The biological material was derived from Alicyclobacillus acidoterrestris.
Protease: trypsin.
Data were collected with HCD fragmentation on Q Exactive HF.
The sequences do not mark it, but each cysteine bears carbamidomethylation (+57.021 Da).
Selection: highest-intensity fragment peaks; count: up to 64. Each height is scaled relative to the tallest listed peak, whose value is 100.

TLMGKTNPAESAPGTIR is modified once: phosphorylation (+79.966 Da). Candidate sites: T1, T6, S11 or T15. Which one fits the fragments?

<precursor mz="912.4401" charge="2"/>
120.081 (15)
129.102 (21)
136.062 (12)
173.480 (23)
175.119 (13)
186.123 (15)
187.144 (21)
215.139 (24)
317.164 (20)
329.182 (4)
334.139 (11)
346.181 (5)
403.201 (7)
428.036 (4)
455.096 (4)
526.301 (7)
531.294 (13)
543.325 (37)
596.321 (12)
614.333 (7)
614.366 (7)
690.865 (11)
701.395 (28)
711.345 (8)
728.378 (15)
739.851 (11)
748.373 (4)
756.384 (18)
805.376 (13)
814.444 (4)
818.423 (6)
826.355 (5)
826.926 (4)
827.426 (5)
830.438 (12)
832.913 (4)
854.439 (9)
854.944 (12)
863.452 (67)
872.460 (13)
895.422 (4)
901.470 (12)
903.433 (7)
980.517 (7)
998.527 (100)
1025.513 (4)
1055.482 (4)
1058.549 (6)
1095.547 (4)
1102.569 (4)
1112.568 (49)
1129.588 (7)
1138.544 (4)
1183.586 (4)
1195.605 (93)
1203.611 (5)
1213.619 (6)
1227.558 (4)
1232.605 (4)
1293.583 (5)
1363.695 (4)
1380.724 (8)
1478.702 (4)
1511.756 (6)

Modification at T6 explains b2 at 215.139, b5 at 531.294 and y15^2+ at 805.376; modification at T1 does not. Ion evidence (y7 at 701.395, y10 at 998.527 and y11 at 1112.568) fits T6, not S11. Looking at y5 at 543.325, y10 at 998.527 and y11 at 1112.568, the match is with T6, not with T15. Modification site T6, peptide TLMGKT[Phospho]NPAESAPGTIR.

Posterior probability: 99%
Ions assigned: 175.119 y1; 186.123 internal GK; 187.144 a2; 215.139 b2; 317.164 internal MGK; 346.181 b3; 403.201 b4; 526.301 y5-17; 531.294 b5; 543.325 y5; 614.333 b6-98; 614.366 y6; 690.865 y14-98^2+; 701.395 y7; 711.345 y13^2+; 728.378 b7-98; 739.851 y14^2+; 756.384 y15-98^2+; 805.376 y15^2+; 826.355 b7; 830.438 y8; 863.452 prec-98^2+; 901.470 y9; 903.433 prec-18^2+; 980.517 y10-18; 998.527 y10; 1025.513 b10-98; 1095.547 y11-17; 1112.568 y11; 1183.586 b12-98; 1195.605 y12-98; 1293.583 y12; 1380.724 y14-98; 1478.702 y14; 1511.756 y15-98